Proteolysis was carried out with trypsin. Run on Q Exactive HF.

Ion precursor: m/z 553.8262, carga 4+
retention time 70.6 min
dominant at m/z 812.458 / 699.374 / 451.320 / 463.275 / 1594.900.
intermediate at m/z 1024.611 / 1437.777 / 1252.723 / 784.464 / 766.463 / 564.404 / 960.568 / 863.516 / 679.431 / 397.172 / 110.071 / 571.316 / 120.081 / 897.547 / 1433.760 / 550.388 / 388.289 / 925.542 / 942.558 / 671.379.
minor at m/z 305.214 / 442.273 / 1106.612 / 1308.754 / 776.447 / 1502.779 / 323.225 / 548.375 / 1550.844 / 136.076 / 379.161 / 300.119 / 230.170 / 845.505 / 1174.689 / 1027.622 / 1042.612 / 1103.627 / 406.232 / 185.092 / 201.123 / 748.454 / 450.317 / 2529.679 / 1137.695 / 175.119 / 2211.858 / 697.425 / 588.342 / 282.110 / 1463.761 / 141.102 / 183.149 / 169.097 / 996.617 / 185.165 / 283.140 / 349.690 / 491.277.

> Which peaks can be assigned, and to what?
- b4, 812.458
- b3, 699.374
- y1, 451.320
- b5++, 463.275
- b6, 1024.611
- b8, 1252.723
- a4, 784.464
- y4, 766.463
- y2, 564.404
- y6, 960.568
- y5, 863.516
- y3, 679.431
- int DPPS, 397.172
- imm H, 110.071
- b2, 571.316
- a5, 897.547
- b5, 925.542
- y6-H2O, 942.558
- a3, 671.379
- intact tag, 305.214
- b1, 442.273
- int PSD, 300.119
- y5-H2O, 845.505
- int PS, 185.092
- y4-H2O, 748.454
- b7, 1137.695
- int PSD-H2O, 282.110
- a6, 996.617

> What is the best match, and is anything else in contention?
(tmtpro)-HEQILVLDPPSDLK(tmtpro), 99%

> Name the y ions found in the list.
y1, y2, y3, y4, y5 and y6.

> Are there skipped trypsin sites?
Missed cleavages: none.

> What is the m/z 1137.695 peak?
m/z 1137.695 represents b7, namely the first 7 residues (HEQILVL), charge 1+.